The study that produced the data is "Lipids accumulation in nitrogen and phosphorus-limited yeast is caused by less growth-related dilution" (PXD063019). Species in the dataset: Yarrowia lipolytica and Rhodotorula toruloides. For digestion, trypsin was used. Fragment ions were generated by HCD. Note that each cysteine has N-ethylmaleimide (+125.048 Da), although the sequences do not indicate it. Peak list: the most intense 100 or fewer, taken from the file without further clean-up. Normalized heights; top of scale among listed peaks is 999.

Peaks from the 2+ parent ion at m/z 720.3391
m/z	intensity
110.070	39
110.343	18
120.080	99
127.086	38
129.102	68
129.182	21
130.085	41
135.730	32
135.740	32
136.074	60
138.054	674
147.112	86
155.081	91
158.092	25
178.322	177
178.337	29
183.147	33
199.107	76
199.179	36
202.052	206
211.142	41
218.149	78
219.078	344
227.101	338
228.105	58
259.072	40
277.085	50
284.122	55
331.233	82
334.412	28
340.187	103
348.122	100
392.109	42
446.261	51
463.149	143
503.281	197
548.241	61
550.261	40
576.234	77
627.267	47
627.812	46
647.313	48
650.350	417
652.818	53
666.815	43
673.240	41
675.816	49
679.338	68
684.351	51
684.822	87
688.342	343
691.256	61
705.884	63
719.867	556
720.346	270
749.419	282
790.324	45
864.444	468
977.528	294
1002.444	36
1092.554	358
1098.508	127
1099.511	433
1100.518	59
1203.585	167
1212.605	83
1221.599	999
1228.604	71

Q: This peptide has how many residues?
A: Residue count: 13.

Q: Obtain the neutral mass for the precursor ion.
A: First m/z − 1.00728, then × 2: 1438.664 Da.

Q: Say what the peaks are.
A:
- 120.080: F immonium
- 129.102: y1-H2O
- 130.085: y1-NH3
- 147.112: y1
- 155.081: b2-CH4SO
- 218.149: y2
- 219.078: b2
- 259.072: internal M(ox)E-H2O
- 277.085: internal M(ox)E
- 284.122: b3-CH4SO
- 331.233: y3
- 348.122: b3
- 392.109: internal M(ox)ED
- 446.261: y4
- 463.149: b4
- 503.281: y5
- 548.241: a5
- 576.234: b5
- 650.350: y6
- 652.818: y12-CH4SO(2+)
- 673.240: b6-H2O
- 675.816: y12-H2O(2+)
- 684.822: y12(2+)
- 688.342: prec-CH4SO(2+)
- 691.256: b6
- 749.419: y7
- 790.324: b7
- 864.444: y8
- 977.528: y9
- 1092.554: y10
- 1203.585: y11-H2O
- 1221.599: y11

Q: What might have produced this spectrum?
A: AM(ox)EDLDVFGDLAK
ID confidence: near certain, 99%
Lower-ranked matches: n/a